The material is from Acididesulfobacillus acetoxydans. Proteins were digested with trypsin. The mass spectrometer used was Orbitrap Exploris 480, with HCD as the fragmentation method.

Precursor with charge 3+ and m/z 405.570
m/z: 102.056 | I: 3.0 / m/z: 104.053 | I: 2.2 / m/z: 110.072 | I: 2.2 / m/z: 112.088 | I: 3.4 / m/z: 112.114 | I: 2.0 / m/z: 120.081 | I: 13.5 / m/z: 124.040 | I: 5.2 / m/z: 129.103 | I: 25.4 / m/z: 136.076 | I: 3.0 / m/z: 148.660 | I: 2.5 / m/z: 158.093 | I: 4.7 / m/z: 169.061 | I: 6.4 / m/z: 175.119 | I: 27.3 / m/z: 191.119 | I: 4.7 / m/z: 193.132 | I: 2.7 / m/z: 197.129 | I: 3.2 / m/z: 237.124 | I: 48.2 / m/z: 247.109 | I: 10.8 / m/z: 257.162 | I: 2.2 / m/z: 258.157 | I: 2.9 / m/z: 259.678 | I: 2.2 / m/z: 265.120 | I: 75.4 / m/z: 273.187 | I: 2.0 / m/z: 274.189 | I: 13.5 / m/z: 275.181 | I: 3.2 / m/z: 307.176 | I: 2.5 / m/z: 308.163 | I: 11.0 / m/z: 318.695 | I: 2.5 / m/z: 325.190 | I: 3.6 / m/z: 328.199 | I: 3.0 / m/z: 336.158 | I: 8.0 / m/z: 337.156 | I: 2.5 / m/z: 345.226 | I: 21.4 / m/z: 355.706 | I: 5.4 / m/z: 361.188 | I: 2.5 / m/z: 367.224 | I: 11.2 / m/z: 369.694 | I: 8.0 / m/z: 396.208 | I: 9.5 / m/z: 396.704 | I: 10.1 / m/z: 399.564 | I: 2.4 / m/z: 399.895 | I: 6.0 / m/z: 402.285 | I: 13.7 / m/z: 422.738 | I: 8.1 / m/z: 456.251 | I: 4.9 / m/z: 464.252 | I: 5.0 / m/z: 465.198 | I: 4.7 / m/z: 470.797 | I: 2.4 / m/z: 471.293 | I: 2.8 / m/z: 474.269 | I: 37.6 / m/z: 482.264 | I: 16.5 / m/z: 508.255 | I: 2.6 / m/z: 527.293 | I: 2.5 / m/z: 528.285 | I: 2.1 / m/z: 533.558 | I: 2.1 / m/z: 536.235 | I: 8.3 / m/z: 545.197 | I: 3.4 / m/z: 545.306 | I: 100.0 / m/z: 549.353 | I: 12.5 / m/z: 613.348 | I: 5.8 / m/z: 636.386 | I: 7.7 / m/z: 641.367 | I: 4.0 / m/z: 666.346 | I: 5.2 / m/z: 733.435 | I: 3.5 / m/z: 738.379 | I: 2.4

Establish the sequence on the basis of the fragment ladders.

Given a precursor m/z of 405.570 and a charge of 3+, the neutral mass equals 1213.688 Da.

y series, read from the C-terminus, starting from water plus a proton (19.018):
y1 175.119: +156.101 = R
y2 274.189: +99.070 = V
y3 402.285: +128.096 = K
y4 549.353: +147.068 = F
y5 636.386: +87.033 = S
y6 733.435: +97.049 = P
MH+ - last y ion: 481.26 = a stretch of undetermined residues

For the b series, read from the N-terminus and start from a proton (1.007):
b(n) 482.264: +481.257 = a stretch of undetermined residues
b(n) 666.346: +184.082 = possibly P + S

These singly charged ions give only part of the sequence: [481.257]PSFKVR.

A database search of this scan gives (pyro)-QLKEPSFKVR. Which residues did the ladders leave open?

(pyro)-QLKE weighs 481.254, for the gap of 481.257.
Calculated mass 1213.682 Da; observed 1213.688 Da.

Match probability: 99%
Peak labels: 102.056 -> Imm-E, 112.088 -> Imm-R-NH3, 120.081 -> Imm-F, 158.093 -> y1-NH3, 175.119 -> y1, 193.132 -> y3-NH3 2+, 197.129 -> a2, 257.162 -> y2-NH3, 274.189 -> y2, 275.181 -> y4 2+, 318.695 -> y5 2+, 367.224 -> y6 2+, 399.564 -> precursor-H2O 3+, 399.895 -> precursor-NH3 3+, 402.285 -> y3, 422.738 -> y7-H2O 2+, 464.252 -> b4-H2O, 482.264 -> b4, 549.353 -> y4, 636.386 -> y5, 666.346 -> b6, 733.435 -> y6